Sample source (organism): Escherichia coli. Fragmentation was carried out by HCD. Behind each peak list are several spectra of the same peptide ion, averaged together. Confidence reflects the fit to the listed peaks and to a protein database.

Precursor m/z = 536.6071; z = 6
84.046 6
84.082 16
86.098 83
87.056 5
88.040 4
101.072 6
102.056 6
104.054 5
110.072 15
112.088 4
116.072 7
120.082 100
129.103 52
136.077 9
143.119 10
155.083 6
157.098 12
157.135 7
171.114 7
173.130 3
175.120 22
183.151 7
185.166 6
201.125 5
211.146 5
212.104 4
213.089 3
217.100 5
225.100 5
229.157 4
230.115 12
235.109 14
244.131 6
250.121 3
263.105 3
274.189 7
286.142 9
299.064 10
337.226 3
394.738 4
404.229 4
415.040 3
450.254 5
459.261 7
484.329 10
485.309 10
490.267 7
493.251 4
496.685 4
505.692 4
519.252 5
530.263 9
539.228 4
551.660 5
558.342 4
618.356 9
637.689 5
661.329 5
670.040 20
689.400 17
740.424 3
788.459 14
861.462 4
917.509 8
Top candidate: FDFSHNEAMKPEEIRAVEDLVNAQIRR - low
Assignments: y1+ = 175.12 | y8++ = 485.31 | y14+++ = 551.66 | y16+++ = 637.69 | y17+++ = 670.04 | b2+ = 263.11 | y6-NH3+ = 740.42 | a2+ = 235.11 | AV-CO internal = 143.12 | AV internal = 171.11 | SH internal = 225.10 | Imm-E-H2O = 84.05 | Imm-K-NH3 = 84.08 | Imm-L/I = 86.10 | Imm-N = 87.06 | Imm-D = 88.04 | Imm-Q = 101.07 | Imm-E = 102.06 | Imm-M = 104.05 | Imm-H = 110.07 | Imm-R-NH3 = 112.09 | Imm-F = 120.08